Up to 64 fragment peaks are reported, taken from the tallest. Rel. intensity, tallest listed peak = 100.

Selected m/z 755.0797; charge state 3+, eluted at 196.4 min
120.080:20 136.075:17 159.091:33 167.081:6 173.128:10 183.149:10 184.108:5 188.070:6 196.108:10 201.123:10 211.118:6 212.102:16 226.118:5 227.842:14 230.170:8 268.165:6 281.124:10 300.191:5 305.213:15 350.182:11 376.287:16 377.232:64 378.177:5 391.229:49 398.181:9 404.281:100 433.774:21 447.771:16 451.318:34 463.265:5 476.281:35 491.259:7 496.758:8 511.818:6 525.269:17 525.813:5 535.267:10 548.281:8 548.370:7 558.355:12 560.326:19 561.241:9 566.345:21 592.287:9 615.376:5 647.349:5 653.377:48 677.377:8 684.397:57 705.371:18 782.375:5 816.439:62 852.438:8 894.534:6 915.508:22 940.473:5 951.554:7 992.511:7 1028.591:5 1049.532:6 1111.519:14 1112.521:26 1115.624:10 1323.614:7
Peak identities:
y1 +K(tmtpro): 451.318
y2 +D: 566.345
y3 +S: 653.377
y4 +Y: 816.439
y5 +V: 915.508
y6 +L: 1028.591
y7 +S: 1115.624
b1 +(tmtpro)-V: 404.281
b3 +PG: 558.355
b4 +G: 615.376
b5 +S(ph): 782.375
b7 +PL: 992.511
b8 +G: 1049.532
b5-H3PO4: 684.397
b7-H3PO4: 894.534
b8-H3PO4: 951.554
a1: 376.287
internal SL-CO: 173.128
internal SL: 201.123
internal PGG: 212.102
internal PLG: 268.165
internal VSL: 300.191
imm. Y: 136.075
tag ion: 305.213
Candidates:
- (tmtpro)-VPGGS(ph)PLGVSLVYSDK(tmtpro) | 0.99
Modified residues: a TMTpro tag on the N-terminus, phosphorylation on S5 and a TMTpro tag on K16
Mass error: +0.7 ppm
Backbone bonds with an ion: 13 of 15
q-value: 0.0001
Protein match: Protein capicua homolog (CIC, Q96RK0)

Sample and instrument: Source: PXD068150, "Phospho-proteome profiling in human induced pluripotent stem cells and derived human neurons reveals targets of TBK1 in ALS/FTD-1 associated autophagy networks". Sampled organism(s): Homo sapiens. Sample details: method: TMTpro 18-plex, Orbitrap HCD MS2. Proteolysis was carried out with trypsin. Note that fragmentation was by HCD.